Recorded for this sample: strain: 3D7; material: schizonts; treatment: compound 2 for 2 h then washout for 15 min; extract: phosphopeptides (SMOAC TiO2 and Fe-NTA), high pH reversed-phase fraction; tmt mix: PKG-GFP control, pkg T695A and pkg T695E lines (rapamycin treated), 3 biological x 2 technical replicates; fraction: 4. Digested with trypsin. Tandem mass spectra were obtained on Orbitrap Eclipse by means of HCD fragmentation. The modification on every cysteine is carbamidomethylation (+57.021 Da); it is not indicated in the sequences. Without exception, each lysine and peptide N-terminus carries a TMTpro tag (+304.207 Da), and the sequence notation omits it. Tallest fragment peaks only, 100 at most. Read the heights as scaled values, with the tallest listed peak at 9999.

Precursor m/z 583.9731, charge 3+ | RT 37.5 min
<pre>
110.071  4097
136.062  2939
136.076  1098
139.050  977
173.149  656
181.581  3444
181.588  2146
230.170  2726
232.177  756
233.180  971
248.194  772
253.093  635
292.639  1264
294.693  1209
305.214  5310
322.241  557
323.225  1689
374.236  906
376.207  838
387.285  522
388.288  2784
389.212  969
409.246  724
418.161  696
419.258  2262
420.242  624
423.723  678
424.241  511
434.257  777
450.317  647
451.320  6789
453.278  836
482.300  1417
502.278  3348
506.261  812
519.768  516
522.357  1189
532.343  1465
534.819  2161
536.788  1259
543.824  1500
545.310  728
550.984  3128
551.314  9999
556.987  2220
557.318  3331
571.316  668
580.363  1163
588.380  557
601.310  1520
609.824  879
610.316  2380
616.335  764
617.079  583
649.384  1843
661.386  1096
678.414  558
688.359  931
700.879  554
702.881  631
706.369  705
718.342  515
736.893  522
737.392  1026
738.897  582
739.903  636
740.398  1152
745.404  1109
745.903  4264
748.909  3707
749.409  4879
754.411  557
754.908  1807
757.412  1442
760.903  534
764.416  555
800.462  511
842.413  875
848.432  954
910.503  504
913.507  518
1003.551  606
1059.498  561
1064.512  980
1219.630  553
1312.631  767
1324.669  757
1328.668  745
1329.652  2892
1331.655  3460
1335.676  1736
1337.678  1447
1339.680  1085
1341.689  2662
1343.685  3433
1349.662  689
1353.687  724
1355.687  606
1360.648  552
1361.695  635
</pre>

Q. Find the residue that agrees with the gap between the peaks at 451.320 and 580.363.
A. A gap of 129.043 fits glutamate (E), residue mass 129.043.

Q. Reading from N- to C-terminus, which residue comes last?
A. The residue is lysine (K).

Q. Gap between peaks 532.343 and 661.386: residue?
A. The spacing comes out at 129.043. That corresponds to glutamate (E), residue mass 129.043.

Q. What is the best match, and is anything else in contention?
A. NLERADS[+79.9663]EK
ID confidence: 0.99
Other contenders: none

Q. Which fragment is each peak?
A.
- 305.21: whole tag
- 409.25: b4 2+
- 419.26: b1
- 451.32: y1
- 502.28: b6 2+
- 532.34: b2
- 536.79: b7-H3PO4 2+
- 551.31: parent-H3PO4 3+
- 580.36: y2
- 601.31: b8-H3PO4 2+
- 649.38: y3-H3PO4
- 661.39: b3
- 764.42: y4-H3PO4
- 800.46: b4-NH3
- 1003.55: b6
- 1331.66: y8

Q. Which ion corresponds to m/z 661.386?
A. m/z 661.386 is labelled b3, which refers to the first 3 residues (NLE), charge 1+.

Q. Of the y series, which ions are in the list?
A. y1, y2 and y8.

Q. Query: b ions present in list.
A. b1, b2, b3, b4 and b6.

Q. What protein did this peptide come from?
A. Serine/threonine-protein phosphatase (PF3D7_1018200, C6S3C9), residues 1936 to 1944.